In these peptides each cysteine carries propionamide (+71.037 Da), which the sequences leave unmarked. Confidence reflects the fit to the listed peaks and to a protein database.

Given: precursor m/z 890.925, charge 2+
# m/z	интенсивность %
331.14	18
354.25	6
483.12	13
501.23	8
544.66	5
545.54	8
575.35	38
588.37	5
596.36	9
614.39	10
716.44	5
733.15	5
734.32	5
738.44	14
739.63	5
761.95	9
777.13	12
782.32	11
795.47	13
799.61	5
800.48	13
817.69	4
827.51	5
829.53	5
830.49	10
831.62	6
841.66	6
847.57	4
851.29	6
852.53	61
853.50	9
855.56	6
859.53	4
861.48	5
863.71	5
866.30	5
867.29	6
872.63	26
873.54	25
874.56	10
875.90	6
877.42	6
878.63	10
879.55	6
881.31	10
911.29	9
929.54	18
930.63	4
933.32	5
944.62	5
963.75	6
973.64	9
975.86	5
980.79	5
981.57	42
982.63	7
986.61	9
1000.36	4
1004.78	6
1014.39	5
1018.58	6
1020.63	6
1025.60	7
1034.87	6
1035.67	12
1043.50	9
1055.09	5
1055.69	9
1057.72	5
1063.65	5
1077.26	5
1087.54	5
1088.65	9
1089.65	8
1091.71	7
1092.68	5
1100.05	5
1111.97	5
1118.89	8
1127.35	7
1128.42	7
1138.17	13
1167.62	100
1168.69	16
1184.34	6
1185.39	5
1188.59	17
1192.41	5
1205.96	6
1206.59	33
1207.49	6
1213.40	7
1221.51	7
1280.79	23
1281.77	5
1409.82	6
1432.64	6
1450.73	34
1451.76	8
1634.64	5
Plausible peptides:
1. EELEIWEGGYPFPSK [firm]
PTMs: none
Calculated monoisotopic mass: 1779.8356 Da
Explained intensity: 55%
Bonds covered: 10 of 14
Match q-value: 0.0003
Measured neutral mass: 1779.835 Da
Residues whose order the peaks leave open: P11-F12, P13-K15
Fragment assignments:
| m/z | ion |
|---|---|
| 331.14 | y3 |
| 354.25 | b3-H2O |
| 501.23 | b4 |
| 575.35 | y5 |
| 596.36 | b5-H2O |
| 614.39 | b5 |
| 738.44 | y6 |
| 739.63 | y6 isotope |
| 761.95 | y13 2+ |
| 782.32 | b6-H2O |
| 795.47 | y7 |
| 800.48 | b6 |
| 852.53 | y8 |
| 853.50 | y8 isotope |
| 929.54 | b7 |
| 930.63 | b7 isotope |
| 981.57 | y9 |
| 982.63 | y9 isotope |
| 986.61 | b8 |
| 1025.60 | b9-H2O |
| 1043.50 | b9 |
| 1167.62 | y10 |
| 1168.69 | y10 isotope |
| 1188.59 | b10-H2O |
| 1206.59 | b10 |
| 1207.49 | b10 isotope |
| 1280.79 | y11 |
| 1281.77 | y11 isotope |
| 1409.82 | y12 |
| 1432.64 | b12-H2O |
| 1450.73 | b12 |
| 1451.76 | b12 isotope |

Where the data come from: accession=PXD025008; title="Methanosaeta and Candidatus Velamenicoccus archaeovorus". Experimental condition: run type: fraction series; organism: Methanosaeta and Candidatus Velamenicoccus archaeovorus (enrichment culture); material: cells; medium: methanogenic medium with limonene as carbon source; fraction: gel slice 10. Peptides were generated by digestion with trypsin. The instrument was LTQ Orbitrap Velos, and the fragmentation method was CID. Fragments were measured at unit resolution, so match them within 0.5 m/z.